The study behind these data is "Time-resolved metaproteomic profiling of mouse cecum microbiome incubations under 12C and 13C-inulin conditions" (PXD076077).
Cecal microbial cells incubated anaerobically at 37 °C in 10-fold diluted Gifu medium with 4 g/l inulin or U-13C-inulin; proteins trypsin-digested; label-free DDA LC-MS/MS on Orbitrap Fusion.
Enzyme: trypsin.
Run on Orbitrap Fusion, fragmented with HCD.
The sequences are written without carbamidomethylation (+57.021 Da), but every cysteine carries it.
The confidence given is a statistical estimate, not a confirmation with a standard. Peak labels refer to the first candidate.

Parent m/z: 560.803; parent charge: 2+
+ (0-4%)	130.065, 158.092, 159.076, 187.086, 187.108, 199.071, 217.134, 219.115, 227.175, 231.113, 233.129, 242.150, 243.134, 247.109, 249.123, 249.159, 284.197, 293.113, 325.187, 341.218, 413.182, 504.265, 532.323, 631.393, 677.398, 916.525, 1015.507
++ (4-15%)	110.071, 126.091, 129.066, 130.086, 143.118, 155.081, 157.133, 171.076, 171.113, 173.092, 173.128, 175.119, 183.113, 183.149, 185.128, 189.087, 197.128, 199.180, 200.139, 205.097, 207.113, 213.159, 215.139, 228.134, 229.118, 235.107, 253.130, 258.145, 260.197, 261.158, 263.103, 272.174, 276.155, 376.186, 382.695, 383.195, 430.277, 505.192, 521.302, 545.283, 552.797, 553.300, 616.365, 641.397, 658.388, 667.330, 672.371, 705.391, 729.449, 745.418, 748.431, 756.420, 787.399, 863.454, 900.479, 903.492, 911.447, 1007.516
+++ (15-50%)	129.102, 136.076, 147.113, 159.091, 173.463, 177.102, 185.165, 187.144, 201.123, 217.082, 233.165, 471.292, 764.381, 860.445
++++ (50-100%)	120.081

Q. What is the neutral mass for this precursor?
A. It comes to 1119.591 Da, via (m/z − 1.00728) × 2.

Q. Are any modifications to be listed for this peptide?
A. No, nothing to report.

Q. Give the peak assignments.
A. 175.119 y1 | 430.277 y4 | 658.388 y6 | 745.418 y7 | 860.445 y8 | 1007.516 y9 | 504.265 y9++ | 261.158 b2 | 376.186 b3 | 158.092 y1-NH3 | 233.165 a2 | 120.081 imm F

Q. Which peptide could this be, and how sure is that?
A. LFDSVEAALR
Assignment confidence: firm
Lower-ranked matches: nothing close

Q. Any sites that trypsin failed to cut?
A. The peptide contains none.